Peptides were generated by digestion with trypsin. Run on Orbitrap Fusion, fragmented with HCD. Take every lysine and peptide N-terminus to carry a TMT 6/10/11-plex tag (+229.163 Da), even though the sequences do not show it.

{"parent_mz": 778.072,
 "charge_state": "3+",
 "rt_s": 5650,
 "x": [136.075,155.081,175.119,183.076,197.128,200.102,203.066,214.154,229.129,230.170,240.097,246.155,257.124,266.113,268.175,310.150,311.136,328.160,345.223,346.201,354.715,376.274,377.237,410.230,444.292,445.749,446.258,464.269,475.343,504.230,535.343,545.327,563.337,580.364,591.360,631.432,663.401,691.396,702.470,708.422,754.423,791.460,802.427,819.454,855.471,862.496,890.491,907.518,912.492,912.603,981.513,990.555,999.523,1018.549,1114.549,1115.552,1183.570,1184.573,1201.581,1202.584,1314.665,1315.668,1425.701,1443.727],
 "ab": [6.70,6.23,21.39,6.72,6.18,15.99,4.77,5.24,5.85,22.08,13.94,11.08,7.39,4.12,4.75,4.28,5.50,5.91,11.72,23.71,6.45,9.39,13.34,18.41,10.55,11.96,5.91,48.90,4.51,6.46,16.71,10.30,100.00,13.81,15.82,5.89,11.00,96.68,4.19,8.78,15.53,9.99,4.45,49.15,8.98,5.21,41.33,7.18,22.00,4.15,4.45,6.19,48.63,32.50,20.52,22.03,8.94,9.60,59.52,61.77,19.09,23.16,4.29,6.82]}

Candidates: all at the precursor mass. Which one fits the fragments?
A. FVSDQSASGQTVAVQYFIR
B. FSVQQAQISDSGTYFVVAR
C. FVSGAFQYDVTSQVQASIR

Pick B, FSVQQAQISDSGTYFVVAR. Matching b and y ions: 3 for A, 19 for B and 4 for C.

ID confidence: 99%
What each peak is:
| m/z | ion |
|---|---|
| 136.08 | immonium Y |
| 175.12 | y1 |
| 200.10 | QA internal |
| 203.07 | SD internal |
| 229.13 | y2-NH3 |
| 230.17 | whole tag |
| 246.16 | y2 |
| 257.12 | QQ internal |
| 311.14 | YF internal |
| 328.16 | QQA internal |
| 345.22 | y3 |
| 377.24 | b1 |
| 444.29 | y4 |
| 446.26 | b2-H2O |
| 464.27 | b2 |
| 535.34 | a3 |
| 545.33 | b3-H2O |
| 563.34 | b3 |
| 591.36 | y5 |
| 663.40 | a4 |
| 691.40 | b4 |
| 754.42 | y6 |
| 791.46 | a5 |
| 802.43 | b5-NH3 |
| 819.45 | b5 |
| 855.47 | y7 |
| 862.50 | a6 |
| 890.49 | b6 |
| 912.49 | y8 |
| 981.51 | y9-H2O |
| 990.56 | a7 |
| 999.52 | y9 |
| 1018.55 | b7 |
| 1114.55 | y10 |
| 1115.55 | y10 13C |
| 1183.57 | y11-H2O |
| 1184.57 | y11-H2O 13C |
| 1201.58 | y11 |
| 1202.58 | y11 13C |
| 1314.67 | y12 |
| 1315.67 | y12 13C |
| 1425.70 | y13-NH3 |